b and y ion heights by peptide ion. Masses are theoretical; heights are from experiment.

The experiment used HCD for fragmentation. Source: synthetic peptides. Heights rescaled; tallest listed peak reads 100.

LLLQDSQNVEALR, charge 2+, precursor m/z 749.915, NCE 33
175.119, 20.0 <y1>
227.175, 86.0 <b2>
288.203, 9.0 <y2>
340.259, 10.0 <b3>
359.240, 25.0 <y3>
468.318, 2.0 <b4>
488.283, 29.0 <y4>
580.289, 4.0 <y10 2+>
583.345, 2.0 <b5>
587.351, 15.0 <y5>
636.831, 4.0 <y11 2+>
701.394, 27.0 <y6>
829.453, 18.0 <y7>
912.479, 1.0 <b8>
916.485, 60.0 <y8>
1031.512, 100.0 <y9>
1159.570, 60.0 <y10>
1272.654, 38.0 <y11>
1385.738, 1.0 <y12>

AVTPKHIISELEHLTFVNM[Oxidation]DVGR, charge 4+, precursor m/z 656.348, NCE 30
171.113, 89.3 <b2>
175.119, 17.9 <y1>
232.140, 32.2 <y2>
249.158, 7.1 <b5 2+>
272.160, 28.6 <b3>
297.139, 14.3 <y5 2+>
331.209, 67.9 <y3>
354.161, 21.4 <y6 2+>
374.229, 21.4 <b7 2+>
403.695, 10.7 <y7 2+>
430.771, 17.9 <b8 2+>
446.236, 71.4 <y4>
477.229, 10.7 <y8 2+>
485.937, 28.6 <b13 3+>
497.308, 7.1 <b5>
538.809, 7.1 <b10 2+>
557.314, 46.4 <b15 3+>
593.271, 35.7 <y5>
634.367, 53.6 <b6>
652.824, 21.4 <y11 2+>
659.872, 17.9 <b12 2+>
707.314, 100.0 <y6>
709.362, 35.7 <y18 3+>
728.401, 42.8 <b13 2+>
747.451, 46.4 <b7>
752.060, 14.3 <y19 3+>
784.411, 46.4 <y20 3+>
784.943, 17.9 <b14 2+>
797.751, 17.9 <b21 3+>
806.383, 39.3 <y7>
818.093, 67.9 <y21 3+>
835.467, 53.6 <b15 2+>
838.409, 14.3 <y14 2+>
881.925, 64.3 <y15 2+>
909.001, 42.8 <b16 2+>
938.467, 25.0 <y16 2+>
953.451, 25.0 <y8>
958.536, 28.6 <b17 2+>
995.009, 10.7 <y17 2+>
1015.557, 25.0 <b18 2+>
1054.499, 57.1 <y9>
1063.539, 17.9 <y18 2+>
1167.583, 17.9 <y10>
1318.737, 10.7 <b12>

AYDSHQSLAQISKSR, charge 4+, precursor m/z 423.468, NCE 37
175.119, 29.6 <y1>
235.108, 4.2 <b2>
239.143, 8.5 <y4 2+>
262.151, 18.3 <y2>
295.685, 2.8 <y5 2+>
373.216, 4.2 <y10 3+>
390.246, 18.3 <y3>
395.233, 2.8 <y7 2+>
418.902, 2.8 <y11 3+>
477.278, 100.0 <y4>
495.291, 1.4 <y9 2+>
590.362, 54.9 <y5>
718.421, 18.3 <y6>
789.458, 16.9 <y7>
902.400, 4.2 <b8>
989.574, 4.2 <y9>
1117.632, 1.4 <y10>

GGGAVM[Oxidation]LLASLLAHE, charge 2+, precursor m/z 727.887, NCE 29
172.072, 19.0 <b3>
243.109, 93.0 <b4>
342.177, 49.0 <b5>
469.241, 42.0 <y4>
489.213, 26.0 <b6>
557.302, 17.0 <y10 2+>
582.325, 40.0 <y5>
602.297, 24.0 <b7>
606.836, 22.0 <y11 2+>
853.478, 100.0 <y8>
873.450, 6.0 <b10>
966.562, 68.0 <y9>
986.534, 4.0 <b11>
1113.597, 80.0 <y10>
1212.666, 15.0 <y11>